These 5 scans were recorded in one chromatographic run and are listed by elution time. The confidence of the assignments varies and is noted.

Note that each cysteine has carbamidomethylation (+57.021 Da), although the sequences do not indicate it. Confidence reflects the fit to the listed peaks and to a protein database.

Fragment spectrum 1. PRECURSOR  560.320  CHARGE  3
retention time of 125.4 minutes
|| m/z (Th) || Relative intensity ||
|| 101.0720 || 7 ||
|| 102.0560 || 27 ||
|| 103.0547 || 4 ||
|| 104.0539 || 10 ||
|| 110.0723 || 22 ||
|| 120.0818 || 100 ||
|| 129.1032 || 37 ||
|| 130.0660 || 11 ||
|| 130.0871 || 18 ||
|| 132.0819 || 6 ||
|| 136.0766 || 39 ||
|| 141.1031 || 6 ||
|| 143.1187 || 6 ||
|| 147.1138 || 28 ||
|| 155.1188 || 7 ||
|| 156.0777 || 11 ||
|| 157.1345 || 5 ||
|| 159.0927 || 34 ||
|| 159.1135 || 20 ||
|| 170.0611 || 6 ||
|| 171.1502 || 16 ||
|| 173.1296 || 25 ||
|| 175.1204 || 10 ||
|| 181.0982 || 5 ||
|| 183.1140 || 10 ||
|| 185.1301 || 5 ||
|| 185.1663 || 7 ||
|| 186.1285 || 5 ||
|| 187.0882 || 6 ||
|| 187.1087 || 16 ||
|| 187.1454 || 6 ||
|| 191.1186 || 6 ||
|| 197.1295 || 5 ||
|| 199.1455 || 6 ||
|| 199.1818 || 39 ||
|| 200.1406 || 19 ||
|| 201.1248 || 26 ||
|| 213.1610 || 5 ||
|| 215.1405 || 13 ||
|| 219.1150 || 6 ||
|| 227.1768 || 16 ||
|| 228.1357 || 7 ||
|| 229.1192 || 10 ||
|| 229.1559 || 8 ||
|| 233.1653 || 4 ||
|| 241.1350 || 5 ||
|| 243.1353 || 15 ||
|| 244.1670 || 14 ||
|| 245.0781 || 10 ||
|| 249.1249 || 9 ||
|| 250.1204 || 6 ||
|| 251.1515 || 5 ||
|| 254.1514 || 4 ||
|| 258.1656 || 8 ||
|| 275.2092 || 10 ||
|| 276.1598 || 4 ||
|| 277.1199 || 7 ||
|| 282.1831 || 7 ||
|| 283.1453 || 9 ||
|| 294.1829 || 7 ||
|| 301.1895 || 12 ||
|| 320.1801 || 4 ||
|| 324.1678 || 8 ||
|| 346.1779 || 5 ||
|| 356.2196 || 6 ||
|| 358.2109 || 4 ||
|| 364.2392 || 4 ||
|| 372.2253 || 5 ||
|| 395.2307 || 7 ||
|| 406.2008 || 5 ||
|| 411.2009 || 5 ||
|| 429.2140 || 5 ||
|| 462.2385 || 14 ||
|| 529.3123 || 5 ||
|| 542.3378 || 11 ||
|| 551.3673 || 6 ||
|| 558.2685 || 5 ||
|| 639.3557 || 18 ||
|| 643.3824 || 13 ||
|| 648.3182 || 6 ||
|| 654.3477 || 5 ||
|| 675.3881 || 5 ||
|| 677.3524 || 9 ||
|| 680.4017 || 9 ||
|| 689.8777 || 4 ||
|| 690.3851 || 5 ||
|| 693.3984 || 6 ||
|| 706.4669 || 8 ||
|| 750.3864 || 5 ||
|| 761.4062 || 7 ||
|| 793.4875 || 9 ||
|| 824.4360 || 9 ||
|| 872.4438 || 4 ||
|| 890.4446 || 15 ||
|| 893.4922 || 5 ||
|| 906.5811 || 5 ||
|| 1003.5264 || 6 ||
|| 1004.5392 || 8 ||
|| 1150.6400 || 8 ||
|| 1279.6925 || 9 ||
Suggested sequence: LSVVEDELLEYIKK at M+1 - 0.99
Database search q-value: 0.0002 | Protein match: Rex2p (REX2, A0A1D8PGG3) | Residues whose order the peaks leave open: L1-S2, D6-L8, E10-I12
Assigned peaks: 102.0560 = immonium E, 129.1032 = y1-H2O, 130.0871 = y1-NH3, 136.0766 = immonium Y, 147.1138 = y1, 173.1296 = a2, 183.1140 = b2-H2O, 201.1248 = b2, 275.2092 = y2, 282.1831 = b3-H2O, 680.4017 = y5, 689.8777 = y11^2, 690.3851 = y11^2 iso1, 793.4875 = y6, 1150.6400 = y9, 1279.6925 = y10

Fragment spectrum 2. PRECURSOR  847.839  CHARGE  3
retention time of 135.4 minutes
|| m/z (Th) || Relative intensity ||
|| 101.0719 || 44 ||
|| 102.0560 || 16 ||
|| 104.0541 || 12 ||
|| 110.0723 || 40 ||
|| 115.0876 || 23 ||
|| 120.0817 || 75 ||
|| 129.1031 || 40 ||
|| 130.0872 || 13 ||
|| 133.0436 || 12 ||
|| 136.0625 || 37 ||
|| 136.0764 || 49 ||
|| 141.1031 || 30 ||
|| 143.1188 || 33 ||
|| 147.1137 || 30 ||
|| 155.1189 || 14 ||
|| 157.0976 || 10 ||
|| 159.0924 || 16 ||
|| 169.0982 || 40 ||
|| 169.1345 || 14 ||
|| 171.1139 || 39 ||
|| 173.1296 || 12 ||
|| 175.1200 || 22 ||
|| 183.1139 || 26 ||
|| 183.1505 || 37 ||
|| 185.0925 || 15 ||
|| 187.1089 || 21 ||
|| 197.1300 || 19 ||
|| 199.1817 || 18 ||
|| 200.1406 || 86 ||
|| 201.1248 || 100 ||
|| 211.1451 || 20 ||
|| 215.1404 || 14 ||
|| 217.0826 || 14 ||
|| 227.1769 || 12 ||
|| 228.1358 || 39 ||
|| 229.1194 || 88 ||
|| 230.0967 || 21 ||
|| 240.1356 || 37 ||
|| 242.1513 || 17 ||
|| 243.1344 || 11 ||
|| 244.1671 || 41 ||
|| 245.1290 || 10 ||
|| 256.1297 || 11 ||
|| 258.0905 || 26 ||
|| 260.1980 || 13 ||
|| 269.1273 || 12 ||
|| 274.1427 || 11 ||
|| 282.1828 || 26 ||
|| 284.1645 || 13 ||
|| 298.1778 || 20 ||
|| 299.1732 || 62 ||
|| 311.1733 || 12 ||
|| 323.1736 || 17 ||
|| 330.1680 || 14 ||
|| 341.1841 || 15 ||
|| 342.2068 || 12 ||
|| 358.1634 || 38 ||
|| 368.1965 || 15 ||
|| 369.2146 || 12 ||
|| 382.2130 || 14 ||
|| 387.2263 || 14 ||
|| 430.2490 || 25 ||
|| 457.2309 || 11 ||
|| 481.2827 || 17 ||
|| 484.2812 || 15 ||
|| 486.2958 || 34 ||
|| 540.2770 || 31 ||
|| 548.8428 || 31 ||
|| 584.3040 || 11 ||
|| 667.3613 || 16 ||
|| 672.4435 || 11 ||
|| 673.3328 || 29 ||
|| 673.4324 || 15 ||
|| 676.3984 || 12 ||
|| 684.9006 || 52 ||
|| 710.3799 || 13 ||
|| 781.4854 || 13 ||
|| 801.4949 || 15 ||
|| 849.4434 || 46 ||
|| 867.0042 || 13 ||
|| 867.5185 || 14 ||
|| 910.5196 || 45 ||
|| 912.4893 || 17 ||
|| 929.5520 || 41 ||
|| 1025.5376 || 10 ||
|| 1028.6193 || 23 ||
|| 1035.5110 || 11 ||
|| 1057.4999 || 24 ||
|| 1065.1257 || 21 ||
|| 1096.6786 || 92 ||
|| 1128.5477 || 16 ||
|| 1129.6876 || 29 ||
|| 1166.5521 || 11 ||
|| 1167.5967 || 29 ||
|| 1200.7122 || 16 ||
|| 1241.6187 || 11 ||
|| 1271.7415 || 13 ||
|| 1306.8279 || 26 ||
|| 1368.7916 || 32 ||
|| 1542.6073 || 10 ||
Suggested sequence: AVQLPVSIPFHSEILKPVVPELK at M+1 - 0.85
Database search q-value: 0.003 | Protein match: [acyl-carrier-protein] S-malonyltransferase (MCT1, A0A1D8PT17) | Residues whose order the peaks leave open: A1-V2, P5-I8, P9-K16, P17-V19, P20-E21
Assigned peaks: 101.0719 = immonium Q, 102.0560 = immonium E, 110.0723 = immonium H, 120.0817 = immonium F, 129.1031 = y1-H2O, 130.0872 = y1-NH3, 143.1188 = a2, 147.1137 = y1, 171.1139 = b2, 260.1980 = y2, 299.1732 = b3, 486.2958 = y4, 781.4854 = y7, 867.0042 = y15^2, 1065.1257 = y19^2

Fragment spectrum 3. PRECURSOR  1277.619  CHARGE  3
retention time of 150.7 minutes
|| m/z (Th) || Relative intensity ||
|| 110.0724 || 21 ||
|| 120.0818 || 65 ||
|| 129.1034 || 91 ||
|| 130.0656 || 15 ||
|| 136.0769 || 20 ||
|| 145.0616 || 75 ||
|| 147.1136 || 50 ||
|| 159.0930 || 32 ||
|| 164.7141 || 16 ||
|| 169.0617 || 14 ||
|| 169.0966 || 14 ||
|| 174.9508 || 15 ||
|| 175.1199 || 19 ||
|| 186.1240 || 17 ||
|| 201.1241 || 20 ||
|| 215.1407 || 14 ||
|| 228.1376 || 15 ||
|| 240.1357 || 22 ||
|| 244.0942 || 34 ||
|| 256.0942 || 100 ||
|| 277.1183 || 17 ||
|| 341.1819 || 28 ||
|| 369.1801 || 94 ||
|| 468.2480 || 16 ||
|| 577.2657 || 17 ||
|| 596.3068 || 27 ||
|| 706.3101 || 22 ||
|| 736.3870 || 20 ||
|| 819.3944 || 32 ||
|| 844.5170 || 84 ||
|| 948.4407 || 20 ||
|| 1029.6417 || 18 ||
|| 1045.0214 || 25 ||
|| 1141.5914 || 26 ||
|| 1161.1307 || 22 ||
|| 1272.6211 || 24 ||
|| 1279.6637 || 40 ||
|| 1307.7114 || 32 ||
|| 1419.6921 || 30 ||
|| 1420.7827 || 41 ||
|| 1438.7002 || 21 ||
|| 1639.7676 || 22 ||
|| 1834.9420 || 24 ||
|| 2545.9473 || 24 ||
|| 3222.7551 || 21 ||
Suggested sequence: GDFEKEIESEETNLN(+0.98)EEDWLIDYGKPSVTSILK at M+2 - 0.45; else GDFEKEIESEETN(+0.98)LNEEDWLIDYGKPSVTSILK at M+2 - 0.40; else GDFEKEIESEETNLNEEDWLIDYGKPSVTSILK at M+3 - 0.05
Deamidation and a 13C precursor both add about 1 Da.
Protein match: ferric-chelate reductase (NADPH) (CAALFM_C700430WA, A0A1D8PQM2)
Assigned peaks (best match): 120.0818 = immonium F, 129.1034 = y1-H2O, 136.0769 = immonium Y, 145.0616 = a2, 147.1136 = y1, 159.0930 = immonium W, 577.2657 = b5, 706.3101 = b6, 819.3944 = b7, 844.5170 = y8, 948.4407 = b8, 1029.6417 = y10, 1307.7114 = y12

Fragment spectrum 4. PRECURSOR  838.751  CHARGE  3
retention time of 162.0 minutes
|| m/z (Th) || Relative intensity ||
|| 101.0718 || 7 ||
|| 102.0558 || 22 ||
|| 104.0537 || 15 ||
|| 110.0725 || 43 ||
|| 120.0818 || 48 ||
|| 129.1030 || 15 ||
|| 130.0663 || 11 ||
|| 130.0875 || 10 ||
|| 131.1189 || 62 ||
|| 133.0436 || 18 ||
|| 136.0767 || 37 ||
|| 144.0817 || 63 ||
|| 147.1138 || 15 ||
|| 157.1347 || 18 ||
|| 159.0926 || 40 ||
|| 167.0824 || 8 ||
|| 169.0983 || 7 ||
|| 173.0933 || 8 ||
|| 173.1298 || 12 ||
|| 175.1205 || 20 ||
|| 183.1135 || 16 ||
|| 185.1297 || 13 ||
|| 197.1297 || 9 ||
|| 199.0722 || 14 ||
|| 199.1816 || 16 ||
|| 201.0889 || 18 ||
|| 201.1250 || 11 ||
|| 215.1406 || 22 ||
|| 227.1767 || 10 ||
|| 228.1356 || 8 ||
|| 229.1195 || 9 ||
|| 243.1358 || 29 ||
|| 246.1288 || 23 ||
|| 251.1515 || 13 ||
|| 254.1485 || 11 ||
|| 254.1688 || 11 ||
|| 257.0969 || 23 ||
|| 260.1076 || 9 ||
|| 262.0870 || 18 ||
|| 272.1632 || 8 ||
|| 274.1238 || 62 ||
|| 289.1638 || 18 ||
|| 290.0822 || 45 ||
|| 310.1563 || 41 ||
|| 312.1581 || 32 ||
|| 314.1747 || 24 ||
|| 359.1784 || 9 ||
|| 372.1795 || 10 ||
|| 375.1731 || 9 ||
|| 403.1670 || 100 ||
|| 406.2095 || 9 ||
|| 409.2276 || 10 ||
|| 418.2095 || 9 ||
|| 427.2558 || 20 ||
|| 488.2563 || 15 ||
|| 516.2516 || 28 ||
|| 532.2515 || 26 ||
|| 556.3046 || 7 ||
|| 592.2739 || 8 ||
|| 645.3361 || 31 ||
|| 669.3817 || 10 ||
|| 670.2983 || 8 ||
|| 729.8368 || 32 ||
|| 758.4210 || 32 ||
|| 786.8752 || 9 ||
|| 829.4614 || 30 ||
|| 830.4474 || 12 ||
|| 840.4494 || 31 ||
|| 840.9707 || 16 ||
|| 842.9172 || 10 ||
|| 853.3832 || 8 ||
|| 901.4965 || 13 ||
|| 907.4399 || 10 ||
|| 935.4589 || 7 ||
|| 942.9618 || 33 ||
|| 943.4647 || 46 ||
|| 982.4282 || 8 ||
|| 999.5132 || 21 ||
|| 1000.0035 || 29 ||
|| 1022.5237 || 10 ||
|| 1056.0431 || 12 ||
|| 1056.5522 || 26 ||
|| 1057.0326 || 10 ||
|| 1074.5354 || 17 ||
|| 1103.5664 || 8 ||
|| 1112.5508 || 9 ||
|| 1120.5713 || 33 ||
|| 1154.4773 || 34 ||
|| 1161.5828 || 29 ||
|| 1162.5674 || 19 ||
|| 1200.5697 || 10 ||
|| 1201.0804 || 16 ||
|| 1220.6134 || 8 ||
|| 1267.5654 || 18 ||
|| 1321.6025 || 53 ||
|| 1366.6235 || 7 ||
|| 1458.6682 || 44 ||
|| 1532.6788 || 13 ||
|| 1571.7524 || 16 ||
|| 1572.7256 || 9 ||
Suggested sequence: ICELIAELLHCSNMALLNENR at M+1 - 0.99
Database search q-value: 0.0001 | Protein match: Uncharacterized protein (SAP190, A0A1D8PR81) | Residues whose order the peaks leave open: I1-C2, N13-M14
Assigned peaks: 102.0558 = immonium E, 104.0537 = immonium M, 110.0725 = immonium H, 133.0436 = immonium C(cam), 157.1347 = internal IA-CO, 173.0933 = internal AE-CO, 175.1205 = y1, 185.1297 = internal IA, 199.1816 = internal LI-CO, 201.0889 = internal AE, 215.1406 = internal EL-CO, 227.1767 = internal LI, 228.1356 = internal LN, 243.1358 = internal EL, 246.1288 = a2, 251.1515 = internal LH, 262.0870 = internal CE-CO, 274.1238 = b2, 289.1638 = y2, 290.0822 = internal CE, 314.1747 = internal IAE, 375.1731 = a3, 403.1670 = b3, 418.2095 = y3, 427.2558 = internal ELIA, 488.2563 = a4, 516.2516 = b4, 532.2515 = y4, 645.3361 = y5, 729.8368 = y12^2, 758.4210 = y6, 829.4614 = y7, 842.9172 = y14^2, 907.4399 = y15^2, 942.9618 = y16^2, 943.4647 = y8-NH3, 999.5132 = y17^2, 1056.0431 = y18^2, 1056.5522 = y18^2 iso1, 1074.5354 = y9, 1120.5713 = y19^2, 1161.5828 = y10, 1321.6025 = y11, 1458.6682 = y12, 1571.7524 = y13

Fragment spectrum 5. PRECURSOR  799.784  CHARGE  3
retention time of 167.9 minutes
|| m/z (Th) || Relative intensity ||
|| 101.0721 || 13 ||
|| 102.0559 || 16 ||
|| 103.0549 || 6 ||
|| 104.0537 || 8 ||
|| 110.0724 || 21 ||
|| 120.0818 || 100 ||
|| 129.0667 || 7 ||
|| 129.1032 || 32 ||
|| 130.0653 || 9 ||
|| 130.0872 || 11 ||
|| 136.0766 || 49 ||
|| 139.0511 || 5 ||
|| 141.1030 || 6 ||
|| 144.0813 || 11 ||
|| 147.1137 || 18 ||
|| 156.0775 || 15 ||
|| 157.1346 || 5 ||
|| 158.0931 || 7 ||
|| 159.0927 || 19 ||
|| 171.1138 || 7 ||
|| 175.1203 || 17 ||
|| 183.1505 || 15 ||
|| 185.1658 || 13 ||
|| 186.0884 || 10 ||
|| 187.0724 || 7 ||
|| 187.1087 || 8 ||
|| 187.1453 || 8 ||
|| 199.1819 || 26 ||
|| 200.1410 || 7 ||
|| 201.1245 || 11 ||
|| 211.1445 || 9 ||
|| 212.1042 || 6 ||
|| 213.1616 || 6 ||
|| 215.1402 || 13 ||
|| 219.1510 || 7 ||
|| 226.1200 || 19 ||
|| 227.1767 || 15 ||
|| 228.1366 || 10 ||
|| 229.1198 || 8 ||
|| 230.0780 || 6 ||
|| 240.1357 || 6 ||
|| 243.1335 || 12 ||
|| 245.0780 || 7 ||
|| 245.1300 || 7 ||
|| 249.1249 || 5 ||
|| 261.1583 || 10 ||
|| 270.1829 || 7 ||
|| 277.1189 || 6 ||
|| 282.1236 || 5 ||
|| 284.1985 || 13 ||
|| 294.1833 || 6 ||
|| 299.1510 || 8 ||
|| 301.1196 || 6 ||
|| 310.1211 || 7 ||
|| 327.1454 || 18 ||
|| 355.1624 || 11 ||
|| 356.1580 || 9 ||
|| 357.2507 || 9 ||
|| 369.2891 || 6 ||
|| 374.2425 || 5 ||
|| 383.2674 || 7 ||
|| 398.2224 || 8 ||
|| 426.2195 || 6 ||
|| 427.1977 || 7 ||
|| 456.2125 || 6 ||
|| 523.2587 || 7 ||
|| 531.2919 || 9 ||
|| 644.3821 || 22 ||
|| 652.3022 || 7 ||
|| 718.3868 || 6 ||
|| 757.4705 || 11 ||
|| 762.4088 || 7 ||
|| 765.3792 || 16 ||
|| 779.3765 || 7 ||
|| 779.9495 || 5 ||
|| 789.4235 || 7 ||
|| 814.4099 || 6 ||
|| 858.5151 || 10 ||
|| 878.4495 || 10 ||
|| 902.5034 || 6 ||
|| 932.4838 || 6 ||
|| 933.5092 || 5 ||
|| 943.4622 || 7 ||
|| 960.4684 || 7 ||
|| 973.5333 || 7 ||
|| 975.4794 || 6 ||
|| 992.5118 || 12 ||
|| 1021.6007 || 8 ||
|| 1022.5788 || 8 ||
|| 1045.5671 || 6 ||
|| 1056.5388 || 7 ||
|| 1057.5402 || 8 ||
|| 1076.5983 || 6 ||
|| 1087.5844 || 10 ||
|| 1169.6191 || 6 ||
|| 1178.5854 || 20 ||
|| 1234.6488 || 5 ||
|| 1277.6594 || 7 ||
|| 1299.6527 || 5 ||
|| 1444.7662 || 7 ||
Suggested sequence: LIGIVPQETPLFNDTILENIR at M+2 - 0.98
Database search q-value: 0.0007 | Protein match: Iron-sulfur clusters transporter ATM1, mitochondrial (ATM1, Q59R09) | Residues whose order the peaks leave open: I4-T9, P10-L11, E18-I20
Assigned peaks: 101.0721 = immonium Q, 102.0559 = immonium E, 120.0818 = immonium F, 158.0931 = y1-NH3, 175.1203 = y1, 199.1819 = a2, 227.1767 = b2, 270.1829 = internal GIV, 284.1985 = b3, 355.1624 = internal PQE, 383.2674 = internal IGIV, 456.2125 = internal PQET, 531.2919 = y4, 644.3821 = y5, 757.4705 = y6, 858.5151 = y7, 973.5333 = y8, 1087.5844 = y9, 1234.6488 = y10, 1444.7662 = y12

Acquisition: Organism of origin: Candida albicans. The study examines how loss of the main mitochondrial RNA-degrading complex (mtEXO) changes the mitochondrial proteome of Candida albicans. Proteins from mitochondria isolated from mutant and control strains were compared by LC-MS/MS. Isolated mitochondria; filter-aided sample preparation with trypsin digestion on 30 kDa spin filters; LC-MS/MS on an LTQ Orbitrap Elite. The sample: material: isolated mitochondria; extract: FASP trypsin digest. Proteins were cut into peptides with trypsin. MS2 spectra: HCD, acquired on LTQ Orbitrap Elite.